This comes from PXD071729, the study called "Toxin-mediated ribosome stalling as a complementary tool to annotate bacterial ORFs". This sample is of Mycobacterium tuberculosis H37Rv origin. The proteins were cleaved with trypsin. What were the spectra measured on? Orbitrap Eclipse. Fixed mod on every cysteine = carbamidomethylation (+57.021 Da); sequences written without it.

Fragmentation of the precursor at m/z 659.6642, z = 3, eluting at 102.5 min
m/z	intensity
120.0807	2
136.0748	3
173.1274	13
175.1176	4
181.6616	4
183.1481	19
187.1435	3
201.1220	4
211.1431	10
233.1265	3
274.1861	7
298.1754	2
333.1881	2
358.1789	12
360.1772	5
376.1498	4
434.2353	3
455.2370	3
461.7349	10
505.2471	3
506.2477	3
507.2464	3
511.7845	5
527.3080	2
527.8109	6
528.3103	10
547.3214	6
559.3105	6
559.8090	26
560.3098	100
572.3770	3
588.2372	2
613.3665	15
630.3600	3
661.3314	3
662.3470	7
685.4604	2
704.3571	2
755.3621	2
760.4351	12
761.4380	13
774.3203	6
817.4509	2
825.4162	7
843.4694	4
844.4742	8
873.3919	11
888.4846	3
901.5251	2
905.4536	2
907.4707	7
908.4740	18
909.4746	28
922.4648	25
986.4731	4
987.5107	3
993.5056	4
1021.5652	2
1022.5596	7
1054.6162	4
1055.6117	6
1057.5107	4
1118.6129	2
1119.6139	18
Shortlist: {"YADIGGGPLTECLADVVAR": "weak"}
Assigned peaks: 136.0748 = imm Y, 175.1176 = y1, 559.3105 = y5, 630.3600 = y6, 907.4707 = y18^2